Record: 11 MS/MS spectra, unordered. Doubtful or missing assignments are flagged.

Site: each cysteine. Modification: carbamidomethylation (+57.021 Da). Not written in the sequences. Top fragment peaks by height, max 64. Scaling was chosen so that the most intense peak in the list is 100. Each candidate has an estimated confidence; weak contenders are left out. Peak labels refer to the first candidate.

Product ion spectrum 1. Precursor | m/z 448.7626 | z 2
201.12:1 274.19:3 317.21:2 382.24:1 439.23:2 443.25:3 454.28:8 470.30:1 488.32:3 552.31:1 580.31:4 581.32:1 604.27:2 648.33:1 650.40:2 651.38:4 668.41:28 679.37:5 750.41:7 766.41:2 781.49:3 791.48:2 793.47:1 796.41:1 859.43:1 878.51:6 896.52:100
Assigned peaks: {"y3 +VAK": 317.21, "y4 +H": 454.28, "y5 +K(hib)": 668.41, "y6 +L": 781.49, "b3 +DLK(hib)": 443.25, "b4 +H": 580.31, "b5 +V": 679.37, "b6 +A": 750.41, "y5-NH3": 651.38, "a2": 201.12, "a4": 552.31, "parent": 896.52}
Leading candidate: DLK(hib)HVAK
Match confidence: 0.90
Intensity explained: 85%
Precursor neutral mass: 895.511 Da
Order not fixed by the main ion series: none

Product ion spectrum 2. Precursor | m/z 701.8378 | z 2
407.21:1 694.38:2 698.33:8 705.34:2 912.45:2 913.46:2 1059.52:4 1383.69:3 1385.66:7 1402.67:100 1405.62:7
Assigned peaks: {"y3 +MTR": 407.21, "y5 +YQ": 698.33, "y6 +K(hib)": 912.45, "y7 +F": 1059.52, "b5": 705.34, "parent": 1402.67}
Leading candidate: VDEFK(hib)YQMTR
Match confidence: 0.40
Precursor neutral mass: 1401.661 Da

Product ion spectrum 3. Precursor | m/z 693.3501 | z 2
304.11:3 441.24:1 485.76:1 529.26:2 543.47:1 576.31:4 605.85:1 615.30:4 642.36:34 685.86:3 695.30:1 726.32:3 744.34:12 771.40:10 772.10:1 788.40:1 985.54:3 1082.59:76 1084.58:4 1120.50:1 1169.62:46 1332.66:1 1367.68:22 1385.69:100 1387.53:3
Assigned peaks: {"y5": 642.36, "y6 +E": 771.40, "y7 +K(hib)": 985.54, "y8 +P": 1082.59, "y9 +S": 1169.62, "b3 +SES": 304.11, "b5 +PK(hib)": 615.30, "b6 +E": 744.34, "y9-H2O^2": 576.31, "parent": 1385.69, "PK(hib)E internal": 441.24}
Leading candidate: SESPK(hib)EPEQLR
Match confidence: 0.90
Intensity explained: 86%
Precursor neutral mass: 1384.686 Da
Order not fixed by the main ion series: S1-E2, P7-R11

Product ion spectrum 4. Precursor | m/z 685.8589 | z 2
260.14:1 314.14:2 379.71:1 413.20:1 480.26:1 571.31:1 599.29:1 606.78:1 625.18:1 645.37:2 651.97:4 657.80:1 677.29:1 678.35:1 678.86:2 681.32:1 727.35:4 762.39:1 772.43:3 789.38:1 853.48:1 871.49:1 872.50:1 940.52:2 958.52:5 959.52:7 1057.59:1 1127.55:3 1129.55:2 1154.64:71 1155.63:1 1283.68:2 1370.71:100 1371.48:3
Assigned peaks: {"y6": 772.43, "y7 +V": 871.49, "y8 +S": 958.52, "y9 +V": 1057.59, "y10 +P": 1154.64, "y11 +E": 1283.68, "b3 +SEP": 314.14, "b4 +V": 413.20, "b7 +SVQ": 727.35, "b10 +K(hib)GE": 1127.55, "y7-H2O": 853.48, "y8-H2O": 940.52, "parent": 1370.71}
Leading candidate: SEPVSVQK(hib)GEPK
Match confidence: 0.85
Intensity explained: 84%
Precursor neutral mass: 1369.703 Da
Order not fixed by the main ion series: K8-E10, P11-K12

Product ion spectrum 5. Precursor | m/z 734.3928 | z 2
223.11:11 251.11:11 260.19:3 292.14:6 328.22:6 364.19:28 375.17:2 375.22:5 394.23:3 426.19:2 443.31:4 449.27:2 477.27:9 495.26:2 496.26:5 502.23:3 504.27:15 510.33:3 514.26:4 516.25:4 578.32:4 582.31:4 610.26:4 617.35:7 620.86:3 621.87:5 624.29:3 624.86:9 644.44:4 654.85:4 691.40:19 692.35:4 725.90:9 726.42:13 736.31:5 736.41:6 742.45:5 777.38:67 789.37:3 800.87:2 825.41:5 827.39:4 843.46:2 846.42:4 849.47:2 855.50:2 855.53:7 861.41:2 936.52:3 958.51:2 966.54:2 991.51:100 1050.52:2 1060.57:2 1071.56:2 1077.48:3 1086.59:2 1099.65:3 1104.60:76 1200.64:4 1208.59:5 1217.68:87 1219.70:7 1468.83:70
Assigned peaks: {"y2 +IK": 260.19, "y3 +D": 375.22, "y4 +E": 504.27, "y5 +I": 617.35, "y6 +C": 777.38, "y7 +K(hib)": 991.51, "y7^2": 496.26, "y8 +I": 1104.60, "y9 +I": 1217.68, "b3 +SYI": 364.19, "b4 +I": 477.27, "b5 +K(hib)": 691.40, "b9": 1208.59, "y8-H2O": 1086.59, "y9-NH3": 1200.64, "a2": 223.11}
Leading candidate: SYIIK(hib)CIEDIK
Match confidence: 0.90
Intensity explained: 63%
Precursor neutral mass: 1466.771 Da
Order not fixed by the main ion series: S1-Y2, I10-K11

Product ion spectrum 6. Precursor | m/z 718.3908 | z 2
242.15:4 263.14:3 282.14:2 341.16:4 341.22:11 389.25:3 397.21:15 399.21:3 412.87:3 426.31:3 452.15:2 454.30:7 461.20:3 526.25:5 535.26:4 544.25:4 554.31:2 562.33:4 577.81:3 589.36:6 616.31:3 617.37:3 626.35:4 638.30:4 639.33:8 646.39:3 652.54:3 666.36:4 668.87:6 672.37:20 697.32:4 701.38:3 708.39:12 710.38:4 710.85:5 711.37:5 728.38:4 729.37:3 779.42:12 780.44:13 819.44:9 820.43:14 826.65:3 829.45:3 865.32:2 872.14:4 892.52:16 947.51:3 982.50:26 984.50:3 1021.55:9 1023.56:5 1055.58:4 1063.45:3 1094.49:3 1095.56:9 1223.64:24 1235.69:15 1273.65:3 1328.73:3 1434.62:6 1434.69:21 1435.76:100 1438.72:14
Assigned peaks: {"y6": 708.39, "y7 +A": 779.42, "y8 +L": 892.52, "y9 +E": 1021.55, "y10 +K(hib)": 1235.69, "b4": 544.25, "b6 +LA": 728.38, "b3-H2O": 397.21, "b4-H2O": 526.25, "b5-H2O": 639.33, "b6-H2O": 710.38, "parent": 1435.76}
Leading candidate: EAK(hib)ELAFLEATK
Match confidence: 0.40
Precursor neutral mass: 1434.767 Da

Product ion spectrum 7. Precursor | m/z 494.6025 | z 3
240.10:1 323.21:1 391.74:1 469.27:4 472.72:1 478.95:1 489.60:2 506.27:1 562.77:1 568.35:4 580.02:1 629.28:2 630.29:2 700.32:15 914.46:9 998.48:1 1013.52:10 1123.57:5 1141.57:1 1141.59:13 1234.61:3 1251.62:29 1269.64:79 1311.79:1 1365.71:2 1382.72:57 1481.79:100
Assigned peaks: {"y5": 629.28, "y6 +A": 700.32, "y7 +K(hib)": 914.46, "y8 +V": 1013.52, "y9 +Q": 1141.59, "y10 +Q": 1269.64, "y11 +L": 1382.72, "b4": 469.27, "b5 +V": 568.35, "b6^2 +K(hib)": 391.74, "y9-H2O": 1123.57, "y10-H2O": 1251.62, "y11-NH3": 1365.71, "b3-H2O": 323.21, "parent": 1481.79}
Leading candidate: VLQQVK(hib)AESEHK
Match confidence: 0.90
Intensity explained: 95%
Precursor neutral mass: 1480.786 Da
Order not fixed by the main ion series: E8-K12

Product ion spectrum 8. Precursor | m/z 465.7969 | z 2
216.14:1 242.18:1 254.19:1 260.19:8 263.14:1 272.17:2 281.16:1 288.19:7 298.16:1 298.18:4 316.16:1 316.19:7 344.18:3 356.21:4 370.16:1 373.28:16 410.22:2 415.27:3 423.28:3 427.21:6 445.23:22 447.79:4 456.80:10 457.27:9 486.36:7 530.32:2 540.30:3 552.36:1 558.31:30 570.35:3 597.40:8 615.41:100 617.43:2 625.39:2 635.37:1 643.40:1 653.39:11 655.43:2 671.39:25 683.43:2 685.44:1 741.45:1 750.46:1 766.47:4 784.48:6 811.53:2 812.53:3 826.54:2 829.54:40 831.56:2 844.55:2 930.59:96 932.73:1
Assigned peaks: {"y2 +LK": 260.19, "y3 +L": 373.28, "y4 +I": 486.36, "y5 +E": 615.41, "y6 +K(hib)": 829.54, "y6^2": 415.27, "b2 +TK(hib)": 316.19, "b3 +E": 445.23, "b4 +I": 558.31, "b5 +L": 671.39, "b6 +L": 784.48, "y2-H2O": 242.18, "y5-H2O": 597.40, "y6-H2O": 811.53, "b2-H2O": 298.18, "b3-H2O": 427.21, "b4-H2O": 540.30, "b5-H2O": 653.39, "b6-H2O": 766.47, "a2": 288.19, "a4": 530.32, "a5": 643.40, "parent-H2O^2": 456.80, "parent": 930.59, "K(hib)E internal": 344.18, "EIL internal": 356.21, "K(hib)EI internal": 457.27, "K(hib)EIL internal": 570.35}
Leading candidate: TK(hib)EILLK
Match confidence: 0.85
Intensity explained: 91%
Precursor neutral mass: 929.579 Da
Order not fixed by the main ion series: none

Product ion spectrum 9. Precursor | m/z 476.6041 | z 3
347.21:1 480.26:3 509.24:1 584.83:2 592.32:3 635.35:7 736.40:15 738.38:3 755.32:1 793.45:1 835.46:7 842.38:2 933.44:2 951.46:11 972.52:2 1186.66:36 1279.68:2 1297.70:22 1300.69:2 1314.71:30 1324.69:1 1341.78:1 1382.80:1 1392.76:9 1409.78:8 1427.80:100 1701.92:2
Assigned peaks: {"y5": 635.35, "y6 +T": 736.40, "y7 +V": 835.46, "y8 +H": 972.52, "y9 +K(hib)": 1186.66, "y10 +Q": 1314.71, "b6": 793.45, "y9-H2O^2": 584.83, "y10-NH3": 1297.70, "parent": 1427.80, "QK(hib)H internal": 480.26}
Leading candidate: IQK(hib)HVTFNQVK
Match confidence: 0.85
Intensity explained: 82%
Precursor neutral mass: 1426.790 Da
Order not fixed by the main ion series: F7-K11

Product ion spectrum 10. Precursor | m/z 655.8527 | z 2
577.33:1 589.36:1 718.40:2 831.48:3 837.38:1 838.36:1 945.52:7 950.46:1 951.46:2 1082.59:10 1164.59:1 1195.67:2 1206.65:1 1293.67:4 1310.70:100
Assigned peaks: {"y4": 589.36, "y5 +E": 718.40, "y6 +L": 831.48, "y7 +N": 945.52, "y8 +H": 1082.59, "y9 +I": 1195.67, "b7": 837.38, "b8 +I": 950.46, "b9 +K(hib)": 1164.59, "parent": 1310.70}
Leading candidate: DIHNLEDIK(hib)K
Match confidence: 0.90
Intensity explained: 94%
Precursor neutral mass: 1309.691 Da
Order not fixed by the main ion series: none

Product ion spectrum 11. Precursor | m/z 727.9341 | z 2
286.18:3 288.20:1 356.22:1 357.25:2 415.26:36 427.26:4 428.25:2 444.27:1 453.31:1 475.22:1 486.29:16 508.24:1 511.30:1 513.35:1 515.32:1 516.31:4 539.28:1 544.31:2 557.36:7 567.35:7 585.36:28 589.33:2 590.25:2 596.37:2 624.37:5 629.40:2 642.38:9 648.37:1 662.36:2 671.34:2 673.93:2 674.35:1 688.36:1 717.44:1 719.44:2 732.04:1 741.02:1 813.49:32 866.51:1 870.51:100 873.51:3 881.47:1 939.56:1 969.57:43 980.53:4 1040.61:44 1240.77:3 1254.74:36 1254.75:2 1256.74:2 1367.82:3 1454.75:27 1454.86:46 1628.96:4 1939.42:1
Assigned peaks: {"y4": 516.31, "y5 +L": 629.40, "y7 +PS": 813.49, "y8 +G": 870.51, "y9 +V": 969.57, "y10 +A": 1040.61, "y11 +K(hib)": 1254.74, "y12 +L": 1367.82, "b3 +SLK(hib)": 415.26, "b4 +A": 486.29, "b5 +V": 585.36, "b6 +G": 642.38, "b9 +PSL": 939.56, "b5-H2O": 567.35, "b6-H2O": 624.37, "a5": 557.36, "parent": 1454.86, "K(hib)A internal": 286.18}
Leading candidate: SLK(hib)AVGPSLDLLR
Match confidence: 0.90
Intensity explained: 83%
Precursor neutral mass: 1453.854 Da
Order not fixed by the main ion series: P7-S8, D10-R13

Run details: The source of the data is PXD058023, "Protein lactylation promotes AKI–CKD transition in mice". The analysed material came from Mus musculus. Protein digestion was performed with trypsin. Instrument | timsTOF Pro. Fragment m/z values are singly charged equivalents where a charge could be assigned, and as recorded otherwise.